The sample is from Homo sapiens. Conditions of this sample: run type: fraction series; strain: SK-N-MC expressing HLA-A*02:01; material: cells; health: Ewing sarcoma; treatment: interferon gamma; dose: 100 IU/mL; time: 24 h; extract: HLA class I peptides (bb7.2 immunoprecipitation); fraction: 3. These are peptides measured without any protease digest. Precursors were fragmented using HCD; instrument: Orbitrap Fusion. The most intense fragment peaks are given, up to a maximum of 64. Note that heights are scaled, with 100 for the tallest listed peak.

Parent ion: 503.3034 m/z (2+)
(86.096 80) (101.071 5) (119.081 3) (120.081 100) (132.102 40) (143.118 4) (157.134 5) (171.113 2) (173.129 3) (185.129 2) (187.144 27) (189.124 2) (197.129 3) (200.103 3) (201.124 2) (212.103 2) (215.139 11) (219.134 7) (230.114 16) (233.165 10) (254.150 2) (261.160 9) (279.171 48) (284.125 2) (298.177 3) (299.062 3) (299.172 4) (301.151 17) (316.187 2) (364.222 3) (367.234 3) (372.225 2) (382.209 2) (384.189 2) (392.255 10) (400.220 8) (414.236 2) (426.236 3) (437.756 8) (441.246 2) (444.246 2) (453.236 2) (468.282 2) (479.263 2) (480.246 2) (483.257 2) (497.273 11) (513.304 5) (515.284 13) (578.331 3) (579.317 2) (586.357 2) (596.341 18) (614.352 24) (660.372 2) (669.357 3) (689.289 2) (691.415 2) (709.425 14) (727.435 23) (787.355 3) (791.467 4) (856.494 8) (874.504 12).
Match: TITQAVIFI (weak); else TITQAVIFL (weak)
Precursor neutral mass: 1004.592 Da
Peak identities (top candidate): 86.096 is immonium L/I; 101.071 is immonium Q; 120.081 is immonium F; 132.102 is y1; 143.118 is int AV-CO; 171.113 is int AV; 187.144 is a2; 197.129 is b2-H2O; 200.103 is int QA; 212.103 is int TQ-H2O; 215.139 is b2; 230.114 is int TQ; 261.160 is y2-H2O; 279.171 is y2; 298.177 is b3-H2O; 299.172 is int QAV; 301.151 is int TQA; 316.187 is b3; 392.255 is y3; 400.220 is int TQAV; 414.236 is int ITQA; 426.236 is b4-H2O; 444.246 is b4; 497.273 is b5-H2O; 515.284 is b5; 586.357 is a6; 596.341 is b6-H2O; 614.352 is b6; 709.425 is b7-H2O; 727.435 is b7; 791.467 is y7; 856.494 is b8-H2O; 874.504 is b8